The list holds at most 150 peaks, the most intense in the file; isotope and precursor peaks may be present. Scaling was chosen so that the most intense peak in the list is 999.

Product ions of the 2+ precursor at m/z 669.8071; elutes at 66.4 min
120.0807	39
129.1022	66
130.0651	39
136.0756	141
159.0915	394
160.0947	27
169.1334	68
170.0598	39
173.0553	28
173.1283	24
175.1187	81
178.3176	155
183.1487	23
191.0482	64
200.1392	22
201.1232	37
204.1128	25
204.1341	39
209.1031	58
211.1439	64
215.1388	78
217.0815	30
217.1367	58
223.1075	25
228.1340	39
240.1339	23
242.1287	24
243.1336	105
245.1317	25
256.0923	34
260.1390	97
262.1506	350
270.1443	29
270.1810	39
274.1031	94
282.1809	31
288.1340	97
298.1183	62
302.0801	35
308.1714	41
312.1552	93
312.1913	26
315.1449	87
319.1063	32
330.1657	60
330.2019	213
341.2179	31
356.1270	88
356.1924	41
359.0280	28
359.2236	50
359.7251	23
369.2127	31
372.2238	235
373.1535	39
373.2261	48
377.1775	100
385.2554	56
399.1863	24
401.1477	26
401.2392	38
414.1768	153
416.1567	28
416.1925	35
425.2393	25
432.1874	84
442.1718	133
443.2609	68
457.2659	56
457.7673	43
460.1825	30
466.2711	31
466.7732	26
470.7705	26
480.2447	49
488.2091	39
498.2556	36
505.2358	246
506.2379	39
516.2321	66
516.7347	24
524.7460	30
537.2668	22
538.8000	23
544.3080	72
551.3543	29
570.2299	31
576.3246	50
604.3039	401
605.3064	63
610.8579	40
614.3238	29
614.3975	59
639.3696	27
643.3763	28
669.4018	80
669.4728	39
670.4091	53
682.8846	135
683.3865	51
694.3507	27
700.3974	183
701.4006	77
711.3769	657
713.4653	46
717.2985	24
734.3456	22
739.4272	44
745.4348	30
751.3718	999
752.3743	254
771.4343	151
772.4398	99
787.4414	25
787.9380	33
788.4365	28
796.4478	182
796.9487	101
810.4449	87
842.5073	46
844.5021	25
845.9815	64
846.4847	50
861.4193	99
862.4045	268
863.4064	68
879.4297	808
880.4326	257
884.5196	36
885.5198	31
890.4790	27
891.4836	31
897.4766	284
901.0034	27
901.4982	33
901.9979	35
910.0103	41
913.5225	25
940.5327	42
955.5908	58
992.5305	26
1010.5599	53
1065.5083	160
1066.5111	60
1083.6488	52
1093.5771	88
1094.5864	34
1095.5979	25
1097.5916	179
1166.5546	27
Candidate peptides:
1) GDTWQFVQDSR, 0.99
Modifications: none
Calculated mass: 1337.6000 Da
Precursor mass error: -0.3 ppm
Bonds covered: 9 of 10
Fragment annotation:
120.0807 imm. F
159.0915 imm. W
160.0947 imm. W isotope
173.0553 b2
175.1187 y1
200.1392 int. VQ-28
217.0815 int. DT
228.1340 int. VQ
256.0923 b3-18
260.1390 int. TW-28
262.1506 y2
274.1031 b3
288.1340 int. TW
315.1449 int. WQ
377.1775 y3
416.1925 int. TWQ
432.1874 a4
442.1718 b4-18
460.1825 b4
488.2091 y4-17
505.2358 y4
506.2379 y4 isotope
524.7460 y8-17^2
570.2299 b5-18
604.3039 y5
605.3064 y5 isotope
717.2985 b6-18
734.3456 y6-17
751.3718 y6
752.3743 y6 isotope
861.4193 y7-18
862.4045 y7-17
863.4064 y7-17 isotope
879.4297 y7
880.4326 y7 isotope
1065.5083 y8
1066.5111 y8 isotope
1166.5546 y9

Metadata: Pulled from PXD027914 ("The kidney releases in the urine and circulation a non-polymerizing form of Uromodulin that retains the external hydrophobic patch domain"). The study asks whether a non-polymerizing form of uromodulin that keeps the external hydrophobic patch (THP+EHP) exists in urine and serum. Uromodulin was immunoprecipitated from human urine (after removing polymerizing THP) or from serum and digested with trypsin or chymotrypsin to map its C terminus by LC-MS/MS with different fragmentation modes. Conditions of this sample: organism: Homo sapiens; method: Orbitrap Fusion Lumos, trypsin digest, EThcD. Peptides were produced with trypsin as the protease. The fragmentation method was HCD.